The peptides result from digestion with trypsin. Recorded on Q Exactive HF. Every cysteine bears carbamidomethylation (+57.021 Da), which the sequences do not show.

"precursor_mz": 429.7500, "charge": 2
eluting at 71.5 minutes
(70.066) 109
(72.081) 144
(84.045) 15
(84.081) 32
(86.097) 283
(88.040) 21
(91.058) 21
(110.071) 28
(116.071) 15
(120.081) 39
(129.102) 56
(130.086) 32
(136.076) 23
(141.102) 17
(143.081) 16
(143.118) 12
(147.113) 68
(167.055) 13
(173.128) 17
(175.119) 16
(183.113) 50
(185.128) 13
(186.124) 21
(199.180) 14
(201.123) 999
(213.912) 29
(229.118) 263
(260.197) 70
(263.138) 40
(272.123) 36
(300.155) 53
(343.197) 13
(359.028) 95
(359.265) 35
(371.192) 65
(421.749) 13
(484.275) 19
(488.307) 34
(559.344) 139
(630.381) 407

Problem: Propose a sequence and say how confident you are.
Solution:
1. DLAAEVLK, probability 99%

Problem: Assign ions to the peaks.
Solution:
  201.123 a2
  630.381 y6
  86.097 immonium L/I
  229.118 b2
  72.081 immonium V
  559.344 y5
  260.197 y2
  147.113 y1
  371.192 b4
  129.102 y1-H2O
  300.155 b3
  272.123 internal-AAE
  359.265 y3
  488.307 y4
  84.081 immonium K-NH3
  130.086 y1-NH3
  88.040 a1
  143.081 internal-AA
  84.045 immonium E-H2O
  343.197 a4
  185.128 internal-LA

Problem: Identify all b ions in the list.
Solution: b2, b3 and b4.